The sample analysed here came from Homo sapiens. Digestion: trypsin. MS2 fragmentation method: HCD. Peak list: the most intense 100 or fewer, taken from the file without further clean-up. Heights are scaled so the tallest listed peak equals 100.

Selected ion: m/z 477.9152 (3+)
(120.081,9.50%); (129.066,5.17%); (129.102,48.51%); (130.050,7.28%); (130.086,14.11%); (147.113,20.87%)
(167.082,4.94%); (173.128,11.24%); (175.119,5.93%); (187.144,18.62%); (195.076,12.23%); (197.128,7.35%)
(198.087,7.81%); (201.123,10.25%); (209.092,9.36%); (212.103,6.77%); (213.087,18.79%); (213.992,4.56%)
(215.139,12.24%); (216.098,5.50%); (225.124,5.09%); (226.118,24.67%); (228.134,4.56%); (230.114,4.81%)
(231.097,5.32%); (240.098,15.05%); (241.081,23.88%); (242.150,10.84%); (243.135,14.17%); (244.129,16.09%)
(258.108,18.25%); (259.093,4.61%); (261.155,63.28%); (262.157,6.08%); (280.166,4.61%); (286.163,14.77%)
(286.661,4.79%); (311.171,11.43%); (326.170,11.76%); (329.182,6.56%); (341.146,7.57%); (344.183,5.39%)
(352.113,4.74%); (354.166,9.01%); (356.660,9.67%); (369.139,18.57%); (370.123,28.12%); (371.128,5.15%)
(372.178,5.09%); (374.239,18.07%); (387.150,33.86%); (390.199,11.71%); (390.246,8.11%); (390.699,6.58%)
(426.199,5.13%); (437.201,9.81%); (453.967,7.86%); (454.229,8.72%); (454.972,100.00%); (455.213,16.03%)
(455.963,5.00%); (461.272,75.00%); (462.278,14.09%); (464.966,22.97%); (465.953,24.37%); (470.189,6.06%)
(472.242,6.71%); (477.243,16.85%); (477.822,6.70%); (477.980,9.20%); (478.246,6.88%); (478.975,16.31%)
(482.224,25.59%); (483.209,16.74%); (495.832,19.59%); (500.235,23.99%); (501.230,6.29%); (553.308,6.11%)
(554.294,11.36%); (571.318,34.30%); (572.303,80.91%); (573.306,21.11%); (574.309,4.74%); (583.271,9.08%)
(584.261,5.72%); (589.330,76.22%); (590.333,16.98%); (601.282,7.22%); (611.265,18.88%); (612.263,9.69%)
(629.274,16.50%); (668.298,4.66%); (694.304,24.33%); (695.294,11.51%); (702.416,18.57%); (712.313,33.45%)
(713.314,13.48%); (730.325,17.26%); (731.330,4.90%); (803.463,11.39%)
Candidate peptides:
* QEELETLQSINK (prob. 99%)
Modifications: none
Molecular formula: C60H102N16O24
Matched intensity: 68%
Neutral mass: 1430.724 Da
Residues whose order the peaks leave open: Q1-E2
Peak labels:
- y1-18, 129.102
- y1-17, 130.086
- y1, 147.113
- internal SI-28, 173.128
- internal TL-28, 187.144
- internal TL-18, 197.128
- internal QS-18, 198.087
- internal SI, 201.123
- internal ET-18, 213.087
- internal TL, 215.139
- internal QS, 216.098
- internal EL-18, 225.124
- internal IN, 228.134
- a2, 230.114
- internal ET, 231.097
- b2-18, 240.098
- b2-17, 241.081
- internal LQ, 242.150
- internal EL, 243.135
- y2-17, 244.129
- b2, 258.108
- internal EE, 259.093
- y2, 261.155
- y2 M+1, 262.157
- y5-18^2, 286.163
- internal LQS-18, 311.171
- internal LET-18, 326.170
- internal LQS, 329.182
- internal LET, 344.183
- internal EEL-18, 354.166
- b3-18, 369.139
- b3-17, 370.123
- b3-17 M+1, 371.128
- internal EEL, 372.178
- y3, 374.239
- b3, 387.150
- y4, 461.272
- y4 M+1, 462.278
- parent-17^3, 472.242
- b4-18, 482.224
- b4-17, 483.209
- b4, 500.235
- y5-18, 571.318
- y5-17, 572.303
- y5-17 M+1, 573.306
- y5-17 M+2, 574.309
- y5, 589.330
- y5 M+1, 590.333
- a5, 601.282
- b5-18, 611.265
- b5-18 M+1, 612.263
- b5, 629.274
- y6, 702.416
- b6-18, 712.313
- b6-18 M+1, 713.314
- b6, 730.325
- b6 M+1, 731.330
- y7, 803.463